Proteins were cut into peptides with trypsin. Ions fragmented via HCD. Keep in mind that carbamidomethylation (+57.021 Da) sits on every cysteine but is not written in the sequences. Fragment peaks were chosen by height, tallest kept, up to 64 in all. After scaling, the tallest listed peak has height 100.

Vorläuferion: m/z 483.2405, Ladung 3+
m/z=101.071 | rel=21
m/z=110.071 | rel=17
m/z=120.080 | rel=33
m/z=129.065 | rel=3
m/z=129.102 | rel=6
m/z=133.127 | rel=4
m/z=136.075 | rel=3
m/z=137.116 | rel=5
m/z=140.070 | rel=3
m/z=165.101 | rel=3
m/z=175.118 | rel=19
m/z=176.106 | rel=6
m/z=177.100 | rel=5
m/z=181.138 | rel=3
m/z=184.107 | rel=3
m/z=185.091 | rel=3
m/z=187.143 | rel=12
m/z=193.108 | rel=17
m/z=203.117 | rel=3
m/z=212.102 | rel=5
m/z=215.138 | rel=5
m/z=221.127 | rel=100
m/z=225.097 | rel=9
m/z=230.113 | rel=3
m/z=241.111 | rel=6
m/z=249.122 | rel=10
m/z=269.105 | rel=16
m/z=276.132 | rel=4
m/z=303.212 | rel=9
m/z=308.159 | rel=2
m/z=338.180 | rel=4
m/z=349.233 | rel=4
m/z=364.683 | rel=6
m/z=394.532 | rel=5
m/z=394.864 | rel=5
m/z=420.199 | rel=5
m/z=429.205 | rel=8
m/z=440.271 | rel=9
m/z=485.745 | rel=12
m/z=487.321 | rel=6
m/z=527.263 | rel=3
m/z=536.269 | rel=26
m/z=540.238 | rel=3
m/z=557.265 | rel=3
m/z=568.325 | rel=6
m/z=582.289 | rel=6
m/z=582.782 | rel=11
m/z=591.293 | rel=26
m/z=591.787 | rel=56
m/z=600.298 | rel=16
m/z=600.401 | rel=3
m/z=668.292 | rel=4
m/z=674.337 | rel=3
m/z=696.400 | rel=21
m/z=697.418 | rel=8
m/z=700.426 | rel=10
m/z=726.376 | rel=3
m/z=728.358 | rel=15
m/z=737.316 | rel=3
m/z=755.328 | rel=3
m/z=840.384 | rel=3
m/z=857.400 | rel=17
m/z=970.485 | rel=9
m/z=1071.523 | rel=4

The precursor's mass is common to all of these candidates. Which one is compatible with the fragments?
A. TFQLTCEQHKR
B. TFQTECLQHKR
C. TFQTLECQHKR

Answer C: TFQTLECQHKR. Compare the matched b and y ions: 10 for A, 10 for B and 14 for C.

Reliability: 0.99
Assignments: 101.071: imm Q; 110.071: imm H; 120.080: imm F; 175.118: y(1); 187.143: internal TL-28; 212.102: internal QT-18; 215.138: internal TL; 221.127: a(2); 230.113: internal QT; 249.122: b(2); 276.132: internal FQ; 303.212: y(2); 364.683: y(5)(2+); 420.199: y(6)-18(2+); 429.205: y(6)(2+); 440.271: y(3); 485.745: y(7)(2+); 527.263: y(8)-18(2+); 536.269: y(8)(2+); 568.325: y(4); 591.293: y(9)-18(2+); 591.787: y(9)-17(2+); 600.298: y(9)(2+); 728.358: y(5); 857.400: y(6); 970.485: y(7); 1071.523: y(8)